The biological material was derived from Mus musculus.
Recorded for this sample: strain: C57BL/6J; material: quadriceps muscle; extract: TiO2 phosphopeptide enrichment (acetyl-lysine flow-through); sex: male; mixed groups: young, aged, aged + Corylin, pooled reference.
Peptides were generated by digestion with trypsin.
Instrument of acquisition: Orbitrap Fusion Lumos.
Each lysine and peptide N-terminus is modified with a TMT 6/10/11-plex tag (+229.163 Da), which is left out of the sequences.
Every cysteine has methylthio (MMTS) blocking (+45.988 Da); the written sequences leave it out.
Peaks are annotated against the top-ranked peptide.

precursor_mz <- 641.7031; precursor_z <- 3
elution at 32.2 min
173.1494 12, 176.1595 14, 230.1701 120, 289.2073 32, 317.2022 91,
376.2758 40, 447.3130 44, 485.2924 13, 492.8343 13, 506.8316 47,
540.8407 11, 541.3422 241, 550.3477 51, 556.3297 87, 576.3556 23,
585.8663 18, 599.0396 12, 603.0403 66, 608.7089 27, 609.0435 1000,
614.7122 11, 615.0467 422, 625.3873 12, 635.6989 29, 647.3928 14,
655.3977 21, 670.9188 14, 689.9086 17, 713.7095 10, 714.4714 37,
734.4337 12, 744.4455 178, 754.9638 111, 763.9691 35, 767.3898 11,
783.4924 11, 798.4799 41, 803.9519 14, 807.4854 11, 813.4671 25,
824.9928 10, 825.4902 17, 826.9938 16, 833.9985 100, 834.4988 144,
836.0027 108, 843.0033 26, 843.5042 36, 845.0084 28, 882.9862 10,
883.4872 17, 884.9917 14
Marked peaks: 376.28 y1 +K; 447.31 y2 +A; 576.36 y3 +E; 647.39 y4 +A; 744.45 y5 +P; 803.95 y11^2; 317.20 b1 +S; 485.29 b3 +PA; 556.33 b4 +A; 655.40 b5 +V; 506.83 b6^2 +K; 813.47 y6-98; 585.87 y7-98^2; 670.92 y9-98^2; 754.96 y11-98^2; 541.34 b7-98^2; 625.39 b9-98^2; 689.91 b10-98^2; 289.21 a1; 609.04 prec-98^3; 635.70 prec-18^3; 230.17 tag ion
Top candidate: SPAAVKS[Phospho]PAEAK
ID confidence: 0.99
Modifications: phosphorylation on S7
Formula: C74[13C]12H147N17[15N]3O26P
Mass error: +1.5 ppm
Explained intensity: 62%
Bond coverage: 10 of 11
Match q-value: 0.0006
Source protein: Neurofilament heavy polypeptide (Nefh, P19246)
Location: 721-732
Measured neutral mass: 1922.087 Da